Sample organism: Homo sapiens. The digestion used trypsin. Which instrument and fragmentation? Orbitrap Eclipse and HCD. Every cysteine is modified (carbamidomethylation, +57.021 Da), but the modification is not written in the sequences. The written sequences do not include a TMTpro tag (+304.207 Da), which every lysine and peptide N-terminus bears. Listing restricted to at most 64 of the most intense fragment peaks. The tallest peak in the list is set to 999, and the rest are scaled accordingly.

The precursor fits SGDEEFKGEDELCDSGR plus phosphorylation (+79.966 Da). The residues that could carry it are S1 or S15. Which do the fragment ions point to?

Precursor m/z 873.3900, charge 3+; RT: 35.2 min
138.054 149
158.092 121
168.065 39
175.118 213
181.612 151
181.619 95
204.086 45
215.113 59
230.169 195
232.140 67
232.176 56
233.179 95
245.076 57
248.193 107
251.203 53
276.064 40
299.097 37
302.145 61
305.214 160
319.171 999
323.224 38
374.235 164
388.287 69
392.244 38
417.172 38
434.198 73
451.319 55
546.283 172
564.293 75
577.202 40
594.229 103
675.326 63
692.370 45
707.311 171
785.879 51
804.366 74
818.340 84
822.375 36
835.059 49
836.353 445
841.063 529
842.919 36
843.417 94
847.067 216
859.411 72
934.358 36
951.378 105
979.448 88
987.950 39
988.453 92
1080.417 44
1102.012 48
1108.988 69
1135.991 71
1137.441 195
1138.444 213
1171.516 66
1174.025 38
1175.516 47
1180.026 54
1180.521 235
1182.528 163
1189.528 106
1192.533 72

Modified at S1: S(+79.97)GDEEFKGEDELCDSGR. The observation of y3 at 319.171, y7 at 836.353 and y10 at 1137.441 is consistent with S1 and inconsistent with S15.

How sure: 0.99
Identified fragments: 319.171 y3, 836.353 y7, 1138.444 y10 13C, 175.118 y1, 1137.441 y10, 546.283 b3-98, 707.311 y6, 305.214 whole tag, 158.092 y1-17, 951.378 y8, 594.229 y5, 818.340 y7-18, 804.366 b5-98, 434.198 y4, 232.140 y2, 675.326 b4-98, 302.145 y3-17, 215.113 y2-17, 245.076 internal-DE, 692.370 b7-98^2, 1080.417 y9, 577.202 y5-17, 276.064 internal-CD, 987.950 y14^2, 417.172 y4-17, 934.358 y8-17, 842.919 b10-98^2